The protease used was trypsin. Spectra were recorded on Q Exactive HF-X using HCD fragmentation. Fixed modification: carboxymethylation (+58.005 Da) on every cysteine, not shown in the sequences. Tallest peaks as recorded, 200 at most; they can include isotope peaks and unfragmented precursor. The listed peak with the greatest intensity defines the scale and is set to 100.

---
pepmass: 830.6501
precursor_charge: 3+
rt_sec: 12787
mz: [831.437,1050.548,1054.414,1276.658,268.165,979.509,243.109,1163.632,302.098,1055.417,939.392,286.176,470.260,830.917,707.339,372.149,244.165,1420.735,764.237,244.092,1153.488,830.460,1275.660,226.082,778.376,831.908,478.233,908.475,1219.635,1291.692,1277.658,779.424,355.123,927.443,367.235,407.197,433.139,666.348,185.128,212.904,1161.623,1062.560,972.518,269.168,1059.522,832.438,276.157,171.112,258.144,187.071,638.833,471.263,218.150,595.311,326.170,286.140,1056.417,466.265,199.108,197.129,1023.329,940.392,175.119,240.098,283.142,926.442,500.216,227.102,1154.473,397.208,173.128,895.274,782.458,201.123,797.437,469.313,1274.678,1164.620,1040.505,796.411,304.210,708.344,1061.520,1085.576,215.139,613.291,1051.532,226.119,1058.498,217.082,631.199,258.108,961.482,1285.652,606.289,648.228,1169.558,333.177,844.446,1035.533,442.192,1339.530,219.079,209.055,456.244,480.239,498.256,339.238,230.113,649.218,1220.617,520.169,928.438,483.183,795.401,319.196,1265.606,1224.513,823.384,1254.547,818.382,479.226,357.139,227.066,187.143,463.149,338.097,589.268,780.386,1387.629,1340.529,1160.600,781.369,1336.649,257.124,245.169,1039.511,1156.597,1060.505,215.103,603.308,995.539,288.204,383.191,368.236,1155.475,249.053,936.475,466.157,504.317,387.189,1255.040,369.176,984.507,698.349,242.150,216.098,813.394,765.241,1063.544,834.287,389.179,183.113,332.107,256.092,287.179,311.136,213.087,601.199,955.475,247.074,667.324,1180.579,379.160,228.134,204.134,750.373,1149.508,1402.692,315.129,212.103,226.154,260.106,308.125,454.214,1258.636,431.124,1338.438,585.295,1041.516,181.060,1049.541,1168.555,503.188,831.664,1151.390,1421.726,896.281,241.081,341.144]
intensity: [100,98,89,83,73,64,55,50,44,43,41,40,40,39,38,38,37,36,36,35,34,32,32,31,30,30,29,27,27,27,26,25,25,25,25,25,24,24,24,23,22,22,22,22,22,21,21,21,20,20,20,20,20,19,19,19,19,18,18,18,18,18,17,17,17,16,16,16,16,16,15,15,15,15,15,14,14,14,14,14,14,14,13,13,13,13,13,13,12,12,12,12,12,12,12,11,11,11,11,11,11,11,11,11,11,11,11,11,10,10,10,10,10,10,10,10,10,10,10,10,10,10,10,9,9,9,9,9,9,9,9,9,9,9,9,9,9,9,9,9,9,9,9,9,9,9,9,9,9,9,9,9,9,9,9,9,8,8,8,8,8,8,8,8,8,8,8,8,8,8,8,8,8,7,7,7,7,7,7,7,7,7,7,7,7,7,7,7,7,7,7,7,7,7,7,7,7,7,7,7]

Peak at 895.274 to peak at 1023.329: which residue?
Between the peaks lies a gap of 128.055, matching glutamine (Q), for which the residue mass is 128.059.

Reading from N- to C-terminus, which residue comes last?
Residue: lysine (K).

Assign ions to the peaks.
b2 187.071
y2-18 258.144
y2 276.157
int. DAV 286.140
b3 302.098
int. QDA 315.129
int. SED 332.107
int. QQD 372.149
y3-18 389.179
y3 407.197
b4 433.139
int. DMSE 463.149
y4 478.233
int. DMQQ 503.188
b5 520.169
y5-17 589.268
y5 606.289
b6-18 631.199
b6 649.218
y6 707.339
y6+i 708.344
b7 764.237
b7+i 765.241
y7 778.376
b8 895.274
b8+i 896.281
y8 939.392
y8+i 940.392
b9 1023.329
y9 1054.414
y9+i 1055.417
y9+2i 1056.417
b10 1151.390
y10 1153.488
y11 1224.513
y12 1339.530
y12+i 1340.529

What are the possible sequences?
1. N(+0.98)ADMSEDMQQDAVDCATQAMEK: confident

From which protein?
Dynein light chain 2, cytoplasmic (Dynll2, Q9D0M5, Mus musculus), residues 10 to 31.

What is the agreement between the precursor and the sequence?
The m/z calculates to 830.6519, so the error is -2.2 ppm.

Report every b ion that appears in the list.
b2, b3, b4, b5, b6, b7, b8, b9 and b10.